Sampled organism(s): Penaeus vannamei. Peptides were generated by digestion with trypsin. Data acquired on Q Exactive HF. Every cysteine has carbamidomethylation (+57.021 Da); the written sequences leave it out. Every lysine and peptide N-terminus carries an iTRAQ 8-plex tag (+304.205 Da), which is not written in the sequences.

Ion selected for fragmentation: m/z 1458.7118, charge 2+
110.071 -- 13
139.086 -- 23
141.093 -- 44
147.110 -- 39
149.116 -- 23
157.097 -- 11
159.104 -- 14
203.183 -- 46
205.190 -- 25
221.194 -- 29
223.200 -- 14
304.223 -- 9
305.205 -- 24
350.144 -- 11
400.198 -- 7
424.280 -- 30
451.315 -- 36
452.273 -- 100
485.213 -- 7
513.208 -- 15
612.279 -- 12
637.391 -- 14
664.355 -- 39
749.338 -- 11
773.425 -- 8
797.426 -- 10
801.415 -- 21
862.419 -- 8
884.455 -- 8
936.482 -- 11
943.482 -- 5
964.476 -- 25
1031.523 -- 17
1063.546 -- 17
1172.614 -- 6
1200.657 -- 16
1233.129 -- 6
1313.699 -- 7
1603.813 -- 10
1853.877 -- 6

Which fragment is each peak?
451.315 y1 | 637.391 y2 | 797.426 y3 | 884.455 y4 | 1031.523 y5 | 1853.877 y13 | 452.273 b1 | 664.355 b3 | 801.415 b4 | 964.476 b5 | 1063.546 b6 | 1313.699 b8 | 424.280 a1 | 773.425 a4 | 936.482 a5 | 350.144 internal PDH | 400.198 internal HYV | 513.208 internal PDHY | 110.071 imm. H

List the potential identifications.
FPDHYVHLGGDEVDFSCWK (confidence 99%)

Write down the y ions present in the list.
y1, y2, y3, y4, y5 and y13.